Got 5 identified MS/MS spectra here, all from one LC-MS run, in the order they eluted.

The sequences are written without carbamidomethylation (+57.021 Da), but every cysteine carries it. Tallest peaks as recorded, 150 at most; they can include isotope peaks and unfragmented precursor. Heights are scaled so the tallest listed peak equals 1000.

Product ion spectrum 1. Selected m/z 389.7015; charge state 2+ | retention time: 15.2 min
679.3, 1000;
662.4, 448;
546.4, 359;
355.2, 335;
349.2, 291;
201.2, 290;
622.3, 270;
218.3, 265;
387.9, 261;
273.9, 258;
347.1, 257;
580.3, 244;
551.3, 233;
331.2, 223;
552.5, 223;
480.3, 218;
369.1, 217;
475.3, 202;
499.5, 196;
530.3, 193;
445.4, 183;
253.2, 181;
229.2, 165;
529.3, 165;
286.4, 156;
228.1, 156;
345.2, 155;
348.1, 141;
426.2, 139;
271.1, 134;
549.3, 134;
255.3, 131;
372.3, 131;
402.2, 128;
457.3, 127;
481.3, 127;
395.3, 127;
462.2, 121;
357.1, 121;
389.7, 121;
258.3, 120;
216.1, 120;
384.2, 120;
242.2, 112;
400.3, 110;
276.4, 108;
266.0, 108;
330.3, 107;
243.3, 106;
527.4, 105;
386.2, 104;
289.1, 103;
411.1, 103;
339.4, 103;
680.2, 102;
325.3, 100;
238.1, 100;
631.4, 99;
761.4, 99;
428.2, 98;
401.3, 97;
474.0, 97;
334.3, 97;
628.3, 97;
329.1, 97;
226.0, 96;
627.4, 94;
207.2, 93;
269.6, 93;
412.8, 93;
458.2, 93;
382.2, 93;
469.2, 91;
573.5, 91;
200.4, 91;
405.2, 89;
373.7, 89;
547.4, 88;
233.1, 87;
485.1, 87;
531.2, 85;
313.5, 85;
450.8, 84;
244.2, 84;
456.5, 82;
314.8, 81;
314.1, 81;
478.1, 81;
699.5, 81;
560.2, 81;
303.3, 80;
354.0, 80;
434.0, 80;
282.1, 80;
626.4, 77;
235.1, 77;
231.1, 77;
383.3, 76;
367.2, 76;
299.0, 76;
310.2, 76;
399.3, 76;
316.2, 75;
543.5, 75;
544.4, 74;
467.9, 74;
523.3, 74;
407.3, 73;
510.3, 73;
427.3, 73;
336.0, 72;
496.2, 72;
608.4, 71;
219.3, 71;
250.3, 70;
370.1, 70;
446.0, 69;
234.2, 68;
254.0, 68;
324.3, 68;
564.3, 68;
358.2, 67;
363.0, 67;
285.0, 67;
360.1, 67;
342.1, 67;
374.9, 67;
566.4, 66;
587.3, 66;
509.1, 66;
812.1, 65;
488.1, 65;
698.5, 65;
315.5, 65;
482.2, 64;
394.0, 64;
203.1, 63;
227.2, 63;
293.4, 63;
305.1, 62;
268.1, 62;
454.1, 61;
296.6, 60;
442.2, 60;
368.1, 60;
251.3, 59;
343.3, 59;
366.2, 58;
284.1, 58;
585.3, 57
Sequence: VGAAMMAK
How sure: high, 90%
Elemental formula: C32H59N9O9S2
Precursor error: +0.9 ppm
Explained intensity: 18%
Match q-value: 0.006
From protein: hydroxymethylglutaryl-CoA lyase (CELE_Y71G12B.10, Q95XN1)
Marked peaks: 679.3 (y7), 662.4 (y7-NH3), 349.2 (y3), 201.2 (y2-NH3), 622.3 (y6), 551.3 (y5), 331.2 (y3-H2O), 480.3 (y4), 228.1 (b3), 680.2 (y7 M+1)

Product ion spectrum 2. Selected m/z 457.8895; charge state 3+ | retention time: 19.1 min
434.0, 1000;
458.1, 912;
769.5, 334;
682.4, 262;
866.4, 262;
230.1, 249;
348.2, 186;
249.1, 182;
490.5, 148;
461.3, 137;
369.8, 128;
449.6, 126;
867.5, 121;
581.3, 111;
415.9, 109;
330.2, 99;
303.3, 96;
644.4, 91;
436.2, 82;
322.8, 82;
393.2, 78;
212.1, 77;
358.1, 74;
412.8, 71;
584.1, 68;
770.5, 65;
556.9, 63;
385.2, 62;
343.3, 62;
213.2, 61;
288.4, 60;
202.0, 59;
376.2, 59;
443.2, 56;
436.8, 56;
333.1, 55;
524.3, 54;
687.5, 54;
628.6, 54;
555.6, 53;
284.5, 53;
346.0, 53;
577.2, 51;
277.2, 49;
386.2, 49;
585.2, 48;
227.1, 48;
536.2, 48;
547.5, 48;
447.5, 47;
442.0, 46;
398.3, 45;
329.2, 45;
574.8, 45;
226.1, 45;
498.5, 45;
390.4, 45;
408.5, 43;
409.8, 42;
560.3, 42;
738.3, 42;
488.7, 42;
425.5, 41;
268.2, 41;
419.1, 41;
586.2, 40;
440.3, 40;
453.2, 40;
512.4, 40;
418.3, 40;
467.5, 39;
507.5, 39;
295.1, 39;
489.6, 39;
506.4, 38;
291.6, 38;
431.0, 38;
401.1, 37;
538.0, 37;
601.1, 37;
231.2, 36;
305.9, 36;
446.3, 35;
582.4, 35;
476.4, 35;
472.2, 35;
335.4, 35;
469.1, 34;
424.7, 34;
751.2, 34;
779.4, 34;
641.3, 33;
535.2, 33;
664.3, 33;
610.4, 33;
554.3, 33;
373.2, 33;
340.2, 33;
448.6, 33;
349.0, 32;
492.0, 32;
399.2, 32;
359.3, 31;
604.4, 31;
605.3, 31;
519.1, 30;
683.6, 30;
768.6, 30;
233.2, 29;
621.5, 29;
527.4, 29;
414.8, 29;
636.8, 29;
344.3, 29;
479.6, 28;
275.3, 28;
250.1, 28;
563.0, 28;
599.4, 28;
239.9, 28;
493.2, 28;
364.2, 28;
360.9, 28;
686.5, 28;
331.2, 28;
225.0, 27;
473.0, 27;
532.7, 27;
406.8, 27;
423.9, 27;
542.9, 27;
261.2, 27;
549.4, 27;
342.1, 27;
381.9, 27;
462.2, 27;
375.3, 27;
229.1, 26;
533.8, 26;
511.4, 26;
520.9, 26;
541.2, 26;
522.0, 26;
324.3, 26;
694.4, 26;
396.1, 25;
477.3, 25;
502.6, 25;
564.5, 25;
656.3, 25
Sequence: DNYLPSTYDRK
How sure: very high, 99%
Elemental formula: C60H90N16O21
Precursor error: +0.0 ppm
Explained intensity: 29%
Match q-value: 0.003
From protein: Uncharacterized protein (CELE_R13H4.2, A5Z2W3)
Marked peaks: 434.0 (y7^2), 769.5 (y6), 682.4 (y5), 866.4 (y7), 230.1 (b2), 490.5 (y8^2), 867.5 (y7 M+1), 581.3 (y4), 303.3 (y2), 393.2 (b3), 770.5 (y6 M+1), 582.4 (y4 M+1), 683.6 (y5 M+1)

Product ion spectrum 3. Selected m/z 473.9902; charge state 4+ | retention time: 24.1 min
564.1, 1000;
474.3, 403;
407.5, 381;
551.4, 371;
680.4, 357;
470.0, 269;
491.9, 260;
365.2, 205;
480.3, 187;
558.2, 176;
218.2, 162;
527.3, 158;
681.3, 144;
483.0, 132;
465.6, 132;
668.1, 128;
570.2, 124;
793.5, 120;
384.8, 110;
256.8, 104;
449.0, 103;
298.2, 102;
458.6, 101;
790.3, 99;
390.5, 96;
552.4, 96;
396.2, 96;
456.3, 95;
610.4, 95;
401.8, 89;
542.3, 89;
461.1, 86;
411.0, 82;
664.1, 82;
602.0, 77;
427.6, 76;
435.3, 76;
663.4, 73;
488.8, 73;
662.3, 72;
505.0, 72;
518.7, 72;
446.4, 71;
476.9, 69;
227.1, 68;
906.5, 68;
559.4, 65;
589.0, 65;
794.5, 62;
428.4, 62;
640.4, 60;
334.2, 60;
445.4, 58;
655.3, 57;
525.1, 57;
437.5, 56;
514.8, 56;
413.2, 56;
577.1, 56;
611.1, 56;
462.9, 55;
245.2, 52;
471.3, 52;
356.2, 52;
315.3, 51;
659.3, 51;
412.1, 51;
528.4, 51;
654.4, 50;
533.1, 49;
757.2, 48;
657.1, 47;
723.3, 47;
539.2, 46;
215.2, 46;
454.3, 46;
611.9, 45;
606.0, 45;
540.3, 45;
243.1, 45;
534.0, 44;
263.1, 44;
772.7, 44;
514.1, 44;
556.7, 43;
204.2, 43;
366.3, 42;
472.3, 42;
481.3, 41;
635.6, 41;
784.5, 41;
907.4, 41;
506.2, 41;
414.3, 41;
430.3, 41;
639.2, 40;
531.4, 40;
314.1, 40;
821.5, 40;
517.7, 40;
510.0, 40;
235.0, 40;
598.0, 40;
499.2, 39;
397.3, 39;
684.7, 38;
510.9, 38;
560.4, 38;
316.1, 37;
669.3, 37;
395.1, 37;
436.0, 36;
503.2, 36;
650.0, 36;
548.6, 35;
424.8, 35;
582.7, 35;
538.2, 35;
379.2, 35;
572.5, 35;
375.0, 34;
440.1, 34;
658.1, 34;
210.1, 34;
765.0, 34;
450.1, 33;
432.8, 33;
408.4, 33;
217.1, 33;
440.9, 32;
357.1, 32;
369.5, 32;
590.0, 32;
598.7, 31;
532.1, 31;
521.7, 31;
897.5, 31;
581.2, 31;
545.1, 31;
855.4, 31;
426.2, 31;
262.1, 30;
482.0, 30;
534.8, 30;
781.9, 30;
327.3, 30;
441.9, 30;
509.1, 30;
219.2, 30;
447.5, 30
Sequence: WQDEDGKKLIEADFAK
How sure: very high, 99%
Elemental formula: C85H129N21O28
Precursor error: +0.1 ppm
Explained intensity: 24%
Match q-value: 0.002
From protein: Large ribosomal subunit protein uL3 (rpl-3, P50880)
Marked peaks: 407.5 (y11^3), 551.4 (y5), 680.4 (y6), 365.2 (y3), 480.3 (y4), 218.2 (y2), 527.3 (y14^3), 681.3 (y6 M+1), 668.1 (y12^2), 793.5 (y7), 298.2 (b2-NH3), 790.3 (y14^2), 552.4 (y5 M+1), 610.4 (y11^2), 794.5 (y7 M+1), 366.3 (y3 M+1), 481.3 (y4 M+1)

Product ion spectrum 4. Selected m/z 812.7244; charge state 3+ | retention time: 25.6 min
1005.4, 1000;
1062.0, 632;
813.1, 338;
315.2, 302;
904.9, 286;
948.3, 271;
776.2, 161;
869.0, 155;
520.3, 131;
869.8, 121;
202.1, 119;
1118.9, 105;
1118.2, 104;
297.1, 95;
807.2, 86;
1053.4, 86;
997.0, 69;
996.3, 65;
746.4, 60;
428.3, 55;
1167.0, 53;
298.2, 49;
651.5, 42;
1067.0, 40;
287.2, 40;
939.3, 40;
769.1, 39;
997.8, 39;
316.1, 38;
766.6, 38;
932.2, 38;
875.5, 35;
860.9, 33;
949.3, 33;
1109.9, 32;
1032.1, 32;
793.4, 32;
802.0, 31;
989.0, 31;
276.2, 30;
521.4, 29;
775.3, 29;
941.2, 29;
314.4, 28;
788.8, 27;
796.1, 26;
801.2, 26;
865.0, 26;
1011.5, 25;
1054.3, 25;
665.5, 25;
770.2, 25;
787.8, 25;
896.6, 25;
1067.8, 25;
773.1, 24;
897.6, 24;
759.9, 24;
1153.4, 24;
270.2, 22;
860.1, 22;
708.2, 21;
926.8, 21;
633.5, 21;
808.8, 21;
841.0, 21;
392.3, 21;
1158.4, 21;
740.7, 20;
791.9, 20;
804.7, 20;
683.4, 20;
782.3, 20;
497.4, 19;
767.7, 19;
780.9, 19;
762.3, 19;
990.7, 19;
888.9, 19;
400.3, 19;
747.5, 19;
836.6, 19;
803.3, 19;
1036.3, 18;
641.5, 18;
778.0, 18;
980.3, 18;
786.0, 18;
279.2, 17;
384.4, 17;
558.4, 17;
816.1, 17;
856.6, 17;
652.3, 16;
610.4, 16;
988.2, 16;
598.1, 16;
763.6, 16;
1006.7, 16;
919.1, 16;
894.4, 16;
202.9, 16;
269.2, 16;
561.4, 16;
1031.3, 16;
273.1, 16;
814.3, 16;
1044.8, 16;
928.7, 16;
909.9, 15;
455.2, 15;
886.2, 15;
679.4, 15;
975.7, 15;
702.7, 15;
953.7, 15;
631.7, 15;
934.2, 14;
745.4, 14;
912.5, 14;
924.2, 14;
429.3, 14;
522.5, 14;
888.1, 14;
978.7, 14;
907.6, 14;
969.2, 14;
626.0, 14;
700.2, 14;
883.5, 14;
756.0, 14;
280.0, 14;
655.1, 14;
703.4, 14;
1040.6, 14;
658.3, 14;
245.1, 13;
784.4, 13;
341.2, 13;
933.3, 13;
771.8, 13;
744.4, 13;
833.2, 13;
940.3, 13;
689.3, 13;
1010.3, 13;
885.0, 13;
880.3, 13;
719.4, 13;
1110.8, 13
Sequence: NSLINSAWGNEEREGKMPFEK
How sure: very high, 98%
Elemental formula: C105H162N30O35S
Precursor error: -1.1 ppm
Explained intensity: 42%
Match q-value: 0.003
From protein: 32 kDa GBP (lec-2, Q20684)
Marked peaks: 1005.4 (y17^2), 315.2 (b3), 904.9 (y15^2), 948.3 (y16^2), 776.2 (y13^2), 869.0 (y14^2), 520.3 (y4), 202.1 (b2), 1118.2 (y19^2), 297.1 (b3-H2O), 807.2 (p-H2O^3), 428.3 (b4), 651.5 (y5), 276.2 (y2), 521.4 (y4 M+1), 652.3 (y5 M+1), 429.3 (b4 M+1)

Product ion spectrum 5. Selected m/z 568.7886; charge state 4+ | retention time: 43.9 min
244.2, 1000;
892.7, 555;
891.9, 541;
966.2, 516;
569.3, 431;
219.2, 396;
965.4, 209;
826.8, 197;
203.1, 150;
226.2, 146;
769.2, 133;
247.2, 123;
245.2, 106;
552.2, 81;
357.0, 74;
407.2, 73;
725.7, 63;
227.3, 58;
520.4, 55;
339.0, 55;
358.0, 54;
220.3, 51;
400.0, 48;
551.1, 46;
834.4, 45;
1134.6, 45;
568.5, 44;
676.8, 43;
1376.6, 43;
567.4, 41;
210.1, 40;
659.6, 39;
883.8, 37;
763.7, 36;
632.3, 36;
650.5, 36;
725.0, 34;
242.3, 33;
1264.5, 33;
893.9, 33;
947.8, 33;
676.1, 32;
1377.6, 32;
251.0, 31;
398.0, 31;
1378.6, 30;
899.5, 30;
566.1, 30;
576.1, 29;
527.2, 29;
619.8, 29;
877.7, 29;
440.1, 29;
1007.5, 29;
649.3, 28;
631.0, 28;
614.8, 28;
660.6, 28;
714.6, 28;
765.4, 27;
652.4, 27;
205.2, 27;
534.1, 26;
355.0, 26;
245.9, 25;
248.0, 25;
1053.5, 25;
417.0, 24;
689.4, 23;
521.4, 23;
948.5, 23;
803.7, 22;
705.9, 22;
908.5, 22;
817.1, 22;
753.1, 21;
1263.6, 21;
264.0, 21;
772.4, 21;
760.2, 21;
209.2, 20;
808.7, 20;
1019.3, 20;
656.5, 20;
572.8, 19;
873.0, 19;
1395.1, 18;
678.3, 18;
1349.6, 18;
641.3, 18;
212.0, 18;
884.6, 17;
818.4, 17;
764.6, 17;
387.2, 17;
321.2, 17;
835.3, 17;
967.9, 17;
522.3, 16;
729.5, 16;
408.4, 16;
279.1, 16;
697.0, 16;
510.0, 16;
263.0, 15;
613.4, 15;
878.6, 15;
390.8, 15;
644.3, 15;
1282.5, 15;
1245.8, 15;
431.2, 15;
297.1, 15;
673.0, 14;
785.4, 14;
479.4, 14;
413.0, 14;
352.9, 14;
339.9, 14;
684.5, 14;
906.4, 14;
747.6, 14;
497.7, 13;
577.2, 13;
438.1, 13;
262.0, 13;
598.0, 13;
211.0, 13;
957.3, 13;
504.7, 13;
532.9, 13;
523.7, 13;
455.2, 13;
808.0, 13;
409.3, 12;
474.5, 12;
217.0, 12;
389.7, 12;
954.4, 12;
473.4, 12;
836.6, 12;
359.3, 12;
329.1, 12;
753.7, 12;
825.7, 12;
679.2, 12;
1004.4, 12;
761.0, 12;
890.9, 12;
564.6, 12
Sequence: VFMDQFREVLDELKYDPK
How sure: high, 95%
Elemental formula: C104H158N24O31S
Precursor error: +0.3 ppm
Explained intensity: 33%
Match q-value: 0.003
From protein: Enoyl-CoA hydratase, mitochondrial (ech-5, O45106)
Marked peaks: 244.2 (y2), 892.7 (y7), 219.2 (a2), 826.8 (y13^2), 226.2 (y2-H2O), 247.2 (b2), 552.2 (y9-H2O^2 or y9-NH3^2), 650.5 (y5), 1007.5 (y8), 1053.5 (b8), 753.1 (y12^2)

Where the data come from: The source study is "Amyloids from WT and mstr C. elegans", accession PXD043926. In terms of species, the sample is from Caenorhabditis elegans. Young adult worms homogenized in NP-40 lysis buffer, Benzonase-treated; insoluble pellet washed, amyloids recovered in water washes and salted out with 200 mM NaCl; trypsin and chymotrypsin digestion; Orbitrap Fusion Lumos LC-MS/MS. The sample: strain: N2; genotype: wild type; material: whole worms; time: young adult; extract: amyloid enrichment (water-recovered, NaCl-precipitated insoluble fraction). enzyme=trypsin. Which instrument and fragmentation? Orbitrap Fusion Lumos and HCD. Expect fragment mass errors of up to 0.5 m/z.